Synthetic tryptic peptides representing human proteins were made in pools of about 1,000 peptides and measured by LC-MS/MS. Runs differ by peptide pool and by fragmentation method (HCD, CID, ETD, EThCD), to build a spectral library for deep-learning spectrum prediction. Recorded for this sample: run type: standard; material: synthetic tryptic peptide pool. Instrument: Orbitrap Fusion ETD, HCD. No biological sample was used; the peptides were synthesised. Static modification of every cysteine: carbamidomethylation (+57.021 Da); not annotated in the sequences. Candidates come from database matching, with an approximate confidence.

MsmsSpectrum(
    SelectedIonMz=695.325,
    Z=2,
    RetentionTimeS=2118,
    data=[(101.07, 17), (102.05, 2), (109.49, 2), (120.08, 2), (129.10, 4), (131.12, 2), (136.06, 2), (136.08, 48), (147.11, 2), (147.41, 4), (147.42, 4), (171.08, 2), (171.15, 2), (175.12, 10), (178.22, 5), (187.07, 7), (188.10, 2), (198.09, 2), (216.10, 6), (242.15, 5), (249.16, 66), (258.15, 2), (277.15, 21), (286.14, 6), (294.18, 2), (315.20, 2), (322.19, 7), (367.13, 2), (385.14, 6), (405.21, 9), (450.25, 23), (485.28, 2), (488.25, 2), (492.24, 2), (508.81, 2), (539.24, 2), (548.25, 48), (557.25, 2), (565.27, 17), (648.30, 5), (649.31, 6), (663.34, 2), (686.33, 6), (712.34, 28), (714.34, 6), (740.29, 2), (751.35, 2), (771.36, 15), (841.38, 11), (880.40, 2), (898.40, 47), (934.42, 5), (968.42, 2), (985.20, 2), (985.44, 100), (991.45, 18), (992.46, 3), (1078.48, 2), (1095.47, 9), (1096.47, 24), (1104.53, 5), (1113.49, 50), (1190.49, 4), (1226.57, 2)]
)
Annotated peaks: y1 = 175.12, y2 = 322.19, y3 = 450.25, y4 = 565.27, y5 = 712.34, y6 = 841.38, y7 = 898.40, y8 = 985.44, y9 = 1113.49, y9^2+ = 557.25, b2 = 277.15, b3 = 405.21, b4 = 492.24, y4-NH3 = 548.25, y7-H2O = 880.40, y8-NH3 = 968.42, y9-NH3 = 1096.47, a2 = 249.16, internal GE = 187.07, internal QS-CO = 188.10, internal QS-H2O = 198.09, internal QS = 216.10, internal LQ = 242.15, Q immonium = 101.07, E immonium = 102.05, F immonium = 120.08, Y immonium = 136.08
What it could be:
  YLQSGEFDQFR: 99%
Modified residues: none
Formula: C63H88N16O20
Intensity explained: 79%
Order not fixed by the main ion series: Y1-L2